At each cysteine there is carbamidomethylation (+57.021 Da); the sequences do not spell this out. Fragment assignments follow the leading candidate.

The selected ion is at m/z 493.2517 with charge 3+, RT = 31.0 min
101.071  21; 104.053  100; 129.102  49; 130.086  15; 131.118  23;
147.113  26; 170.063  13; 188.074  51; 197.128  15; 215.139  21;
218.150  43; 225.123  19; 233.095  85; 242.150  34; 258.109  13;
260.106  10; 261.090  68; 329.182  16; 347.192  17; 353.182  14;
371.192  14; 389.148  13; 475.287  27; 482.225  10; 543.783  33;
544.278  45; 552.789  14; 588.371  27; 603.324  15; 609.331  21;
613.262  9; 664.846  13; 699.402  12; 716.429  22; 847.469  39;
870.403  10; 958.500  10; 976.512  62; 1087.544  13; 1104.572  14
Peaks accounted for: 147.11 (y1+) | 218.15 (y2+) | 347.19 (y3+) | 475.29 (y4+) | 588.37 (y5+) | 716.43 (y6+) | 847.47 (y7+) | 976.51 (y8+) | 1104.57 (y9+) | 552.79 (y9++) | 609.33 (y10++) | 261.09 (b2+) | 129.10 (y1-H2O+) | 130.09 (y1-NH3+) | 329.18 (y3-H2O+) | 699.40 (y6-NH3+) | 958.50 (y8-H2O+) | 1087.54 (y9-NH3+) | 543.78 (y9-H2O++) | 544.28 (y9-NH3++) | 664.85 (y11-H2O++) | 613.26 (b5-H2O+) | 233.10 (a2+) | 242.15 (LQ internal) | 258.11 (QE internal) | 260.11 (MQ internal) | 353.18 (ELQ-H2O internal) | 371.19 (ELQ internal) | 389.15 (QEM internal) | 101.07 (imm(Q)) | 104.05 (imm(M))
Putative peptide: MELQEMQLKEAK (prob. 0.50); alternatively MEIQEMQLKEAK (prob. 0.50)
These differ only by I and L, which have the same mass.
Observed mass: 1476.733 Da

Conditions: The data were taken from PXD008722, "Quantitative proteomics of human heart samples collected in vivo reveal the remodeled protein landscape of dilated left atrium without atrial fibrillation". Species of origin: Homo sapiens. Conditions of this sample: material: right atrium biopsy; clinical group: mitral valve regurgitation; fraction: 2. Protease for the digest: trypsin. For these measurements the instrument was Q Exactive and fragmentation was done by HCD.